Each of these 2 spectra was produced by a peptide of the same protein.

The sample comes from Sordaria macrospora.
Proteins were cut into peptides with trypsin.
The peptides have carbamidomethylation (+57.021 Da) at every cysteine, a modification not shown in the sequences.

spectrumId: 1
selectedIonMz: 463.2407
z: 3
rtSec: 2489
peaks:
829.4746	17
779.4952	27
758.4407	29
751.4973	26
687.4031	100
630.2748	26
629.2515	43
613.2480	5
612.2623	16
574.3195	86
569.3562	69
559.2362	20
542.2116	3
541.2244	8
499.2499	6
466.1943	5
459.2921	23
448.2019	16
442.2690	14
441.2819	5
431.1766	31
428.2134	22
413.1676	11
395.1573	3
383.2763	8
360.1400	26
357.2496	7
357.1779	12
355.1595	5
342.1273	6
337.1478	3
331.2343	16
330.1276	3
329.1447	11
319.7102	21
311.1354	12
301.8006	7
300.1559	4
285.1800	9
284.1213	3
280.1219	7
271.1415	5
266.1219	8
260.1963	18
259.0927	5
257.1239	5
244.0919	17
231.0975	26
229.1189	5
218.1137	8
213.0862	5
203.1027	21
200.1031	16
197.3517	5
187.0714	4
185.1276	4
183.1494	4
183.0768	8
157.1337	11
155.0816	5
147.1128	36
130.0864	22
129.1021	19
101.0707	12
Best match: TEEAQAALDQALK
Confidence in the match: 0.99
Peaks accounted for:
101.0707: Q immonium
129.1021: y1-H2O
130.0864: y1-NH3
147.1128: y1
157.1337: AL-CO internal
185.1276: AL internal
200.1031: AQ internal
203.1027: a2
213.0862: b2-H2O
229.1189: LD internal
231.0975: b2
244.0919: DQ internal
259.0927: EE internal
260.1963: y2
271.1415: AQA internal
300.1559: ALD internal
311.1354: EAQ-H2O internal
329.1447: EAQ internal
330.1276: EEA internal
331.2343: y3
342.1273: b3-H2O
357.1779: LDQ internal
360.1400: b3
413.1676: b4-H2O
428.2134: ALDQ internal
431.1766: b4
441.2819: y4-H2O
442.2690: y4-NH3
459.2921: y4
541.2244: b5-H2O
542.2116: b5-NH3
559.2362: b5
574.3195: y5
612.2623: b6-H2O
613.2480: b6-NH3
630.2748: b6
687.4031: y6
758.4407: y7
829.4746: y8
Probably co-isolated: RLLWPIK (2+), giving y3 357.2496, b3 383.2763, b4 569.3562, b6 779.4952

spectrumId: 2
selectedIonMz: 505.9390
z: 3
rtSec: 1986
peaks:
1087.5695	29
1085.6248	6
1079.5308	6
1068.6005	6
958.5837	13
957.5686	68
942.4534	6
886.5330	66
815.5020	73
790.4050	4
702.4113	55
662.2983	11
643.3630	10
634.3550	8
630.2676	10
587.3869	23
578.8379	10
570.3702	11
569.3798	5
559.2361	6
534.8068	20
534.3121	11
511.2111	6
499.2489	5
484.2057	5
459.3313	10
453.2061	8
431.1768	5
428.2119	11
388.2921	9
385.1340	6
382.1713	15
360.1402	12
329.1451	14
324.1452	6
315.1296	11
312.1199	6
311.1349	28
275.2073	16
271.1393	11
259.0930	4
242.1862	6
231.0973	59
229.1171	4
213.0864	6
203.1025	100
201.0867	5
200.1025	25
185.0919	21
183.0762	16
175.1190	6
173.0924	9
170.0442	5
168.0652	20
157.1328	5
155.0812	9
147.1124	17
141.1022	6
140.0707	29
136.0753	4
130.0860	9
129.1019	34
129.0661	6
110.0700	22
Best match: TEEAQAALDQALKK
Confidence in the match: 0.99
Peaks accounted for:
129.1019: y1-H2O
130.0860: y1-NH3
147.1124: y1
173.0924: EA-CO internal
183.0762: EA-H2O internal
200.1025: AQ internal
201.0867: EA internal
203.1025: a2
213.0864: b2-H2O
229.1171: LD internal
231.0973: b2
242.1862: LK internal
259.0930: EE internal
271.1393: AQA internal
275.2073: y2
311.1349: EAQ-H2O internal
315.1296: DQA internal
329.1451: EAQ internal
360.1402: b3
388.2921: y3
428.2119: ALDQ internal
431.1768: b4
459.3313: y4
534.3121: y10-H2O 2+
534.8068: y10-NH3 2+
559.2361: b5
578.8379: y11 2+
587.3869: y5
630.2676: b6
634.3550: y12-H2O 2+
643.3630: y12 2+
702.4113: y6
815.5020: y7
886.5330: y8
957.5686: y9
1068.6005: y10-NH3
1085.6248: y10

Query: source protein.
Coatomer subunit epsilon (SMACR_02690, A0A8S9A5W7).

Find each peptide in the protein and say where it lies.
TEEAQAALDQALK (221-233), TEEAQAALDQALKK (221-234).

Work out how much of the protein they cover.
Residues covered: 14; residues in the protein: 296; coverage: 5%.